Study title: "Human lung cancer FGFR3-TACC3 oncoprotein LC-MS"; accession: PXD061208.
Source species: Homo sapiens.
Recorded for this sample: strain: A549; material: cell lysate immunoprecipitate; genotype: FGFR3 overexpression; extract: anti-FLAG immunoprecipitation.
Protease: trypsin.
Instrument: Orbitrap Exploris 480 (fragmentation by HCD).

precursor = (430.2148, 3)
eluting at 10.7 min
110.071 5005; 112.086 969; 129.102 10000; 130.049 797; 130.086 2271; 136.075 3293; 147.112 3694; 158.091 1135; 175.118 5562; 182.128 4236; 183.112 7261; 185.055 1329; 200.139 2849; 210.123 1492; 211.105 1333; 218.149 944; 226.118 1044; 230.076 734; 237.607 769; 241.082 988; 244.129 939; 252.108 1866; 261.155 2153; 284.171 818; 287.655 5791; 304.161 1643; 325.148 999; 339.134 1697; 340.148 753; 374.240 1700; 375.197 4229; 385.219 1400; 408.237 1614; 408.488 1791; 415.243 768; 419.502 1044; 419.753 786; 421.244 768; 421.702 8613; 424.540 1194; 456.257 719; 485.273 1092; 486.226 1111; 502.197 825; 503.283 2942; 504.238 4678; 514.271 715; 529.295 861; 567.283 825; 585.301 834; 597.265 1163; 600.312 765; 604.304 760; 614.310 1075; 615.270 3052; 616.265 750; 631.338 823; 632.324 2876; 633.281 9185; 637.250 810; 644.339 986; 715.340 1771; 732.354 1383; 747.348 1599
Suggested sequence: RLDGASDNRER (90%)
PTMs: none; Molecular formula: C49H85N21O20; Precursor mass error: -4.2 ppm; Bonds covered: 5 of 10; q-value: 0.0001; Protein match: Msx2-interacting protein (SPEN, Q96T58); Position in protein: 132-142; Organism: Homo sapiens
Matched peaks:
110.071 5005 n/a; 112.086 969 immonium R-NH3; 129.102 10000 n/a; 130.049 797 n/a; 130.086 2271 n/a; 136.075 3293 n/a; 147.112 3694 n/a; 158.091 1135 y1-NH3; 175.118 5562 y1; 182.128 4236 n/a; 183.112 7261 n/a; 185.055 1329 n/a; 200.139 2849 n/a; 210.123 1492 n/a; 211.105 1333 n/a; 218.149 944 n/a; 226.118 1044 n/a; 230.076 734 n/a; 237.607 769 n/a; 241.082 988 n/a; 244.129 939 n/a; 252.108 1866 n/a; 261.155 2153 n/a; 284.171 818 n/a; 287.655 5791 y4 2+; 304.161 1643 y2; 325.148 999 n/a; 339.134 1697 n/a; 340.148 753 n/a; 374.240 1700 n/a; 375.197 4229 n/a; 385.219 1400 b3; 408.237 1614 n/a; 408.488 1791 n/a; 415.243 768 n/a; 419.502 1044 n/a; 419.753 786 n/a; 421.244 768 n/a; 421.702 8613 n/a; 424.540 1194 precursor-NH3 3+; 456.257 719 n/a; 485.273 1092 n/a; 486.226 1111 n/a; 502.197 825 n/a; 503.283 2942 n/a; 504.238 4678 n/a; 514.271 715 n/a; 529.295 861 n/a; 567.283 825 n/a; 585.301 834 n/a; 597.265 1163 n/a; 600.312 765 b6; 604.304 760 n/a; 614.310 1075 n/a; 615.270 3052 n/a; 616.265 750 n/a; 631.338 823 n/a; 632.324 2876 n/a; 633.281 9185 n/a; 637.250 810 n/a; 644.339 986 n/a; 715.340 1771 b7; 732.354 1383 n/a; 747.348 1599 n/a